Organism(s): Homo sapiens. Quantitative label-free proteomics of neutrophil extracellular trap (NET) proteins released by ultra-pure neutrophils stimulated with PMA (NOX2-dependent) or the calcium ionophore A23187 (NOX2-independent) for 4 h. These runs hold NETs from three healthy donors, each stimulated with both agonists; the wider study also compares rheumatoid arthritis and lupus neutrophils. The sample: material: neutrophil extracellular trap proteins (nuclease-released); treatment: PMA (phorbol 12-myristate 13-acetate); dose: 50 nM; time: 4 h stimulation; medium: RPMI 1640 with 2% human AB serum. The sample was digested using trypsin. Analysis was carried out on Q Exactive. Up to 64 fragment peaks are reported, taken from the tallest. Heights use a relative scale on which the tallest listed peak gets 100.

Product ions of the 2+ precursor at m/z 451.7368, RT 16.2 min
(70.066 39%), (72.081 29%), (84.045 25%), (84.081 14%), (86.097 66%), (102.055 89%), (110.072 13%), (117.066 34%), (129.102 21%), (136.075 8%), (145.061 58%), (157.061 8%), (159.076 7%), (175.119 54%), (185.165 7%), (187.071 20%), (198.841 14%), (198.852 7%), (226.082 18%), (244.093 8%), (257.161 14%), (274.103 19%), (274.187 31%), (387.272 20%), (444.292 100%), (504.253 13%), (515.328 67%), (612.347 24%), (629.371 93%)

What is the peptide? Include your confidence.
SGENAGLVR
How sure: 0.99

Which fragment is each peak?
175.119,y1
274.187,y2
387.272,y3
444.292,y4
515.328,y5
629.371,y6
145.061,b2
274.103,b3
257.161,y2-NH3
612.347,y6-NH3
117.066,a2
159.076,GE-CO internal
187.071,GE internal
226.082,EN-H2O internal
244.093,EN internal
72.081,Imm-V
84.045,Imm-E-H2O
86.097,Imm-L/I
102.055,Imm-E

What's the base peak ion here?
m/z 444.292 is labelled y4, which refers to the last 4 residues (GLVR), charge 1+.

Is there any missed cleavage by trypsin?
Count: 0.

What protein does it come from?
Inter-alpha-trypsin inhibitor heavy chain H1 (ITIH1, P19827), residues 129 to 137.